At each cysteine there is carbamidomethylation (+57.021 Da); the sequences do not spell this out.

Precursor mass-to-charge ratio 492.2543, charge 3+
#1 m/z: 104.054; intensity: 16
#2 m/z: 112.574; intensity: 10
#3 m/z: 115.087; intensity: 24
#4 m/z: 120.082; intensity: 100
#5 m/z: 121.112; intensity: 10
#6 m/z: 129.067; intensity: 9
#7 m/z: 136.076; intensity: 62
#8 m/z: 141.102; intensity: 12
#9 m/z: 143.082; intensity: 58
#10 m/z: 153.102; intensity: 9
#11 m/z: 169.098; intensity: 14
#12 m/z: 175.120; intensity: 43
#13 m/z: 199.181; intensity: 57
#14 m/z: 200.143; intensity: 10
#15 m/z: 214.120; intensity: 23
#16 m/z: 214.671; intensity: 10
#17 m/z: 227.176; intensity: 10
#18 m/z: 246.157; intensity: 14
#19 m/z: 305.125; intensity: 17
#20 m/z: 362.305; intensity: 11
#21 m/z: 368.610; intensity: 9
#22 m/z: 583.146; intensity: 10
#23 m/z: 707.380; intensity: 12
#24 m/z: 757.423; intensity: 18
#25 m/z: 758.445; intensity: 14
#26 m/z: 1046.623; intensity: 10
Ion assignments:
- Imm-M, 104.05
- a2, 115.09
- Imm-Y, 136.08
- internal-AP-CO, 141.10
- b2, 143.08
- internal-AP, 169.10
- y1, 175.12
- b3, 214.12
- y2, 246.16
- y6, 707.38
Best match: AAAAPPMSAANLYAR - 0.90
Molecular formula: C64H103N19O19S
Theoretical neutral mass: 1473.7398 Da
Intensity explained: 47%
Bonds covered: 5 of 14
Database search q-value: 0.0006
From protein: Mitochondrial phosphate carrier protein (SMACR_04143, A0A8S8ZS97)
Organism: Sordaria macrospora

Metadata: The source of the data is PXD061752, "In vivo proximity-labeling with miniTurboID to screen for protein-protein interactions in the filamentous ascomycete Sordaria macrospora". The sample derives from Sordaria macrospora. The sample: material: mycelium, biotin affinity-enriched proteins; medium: Biomalt maize medium. Proteins were digested with trypsin. Instrument: Q Exactive HF. Processing: isotope clusters collapsed and converted to charge 1; other peaks left as measured.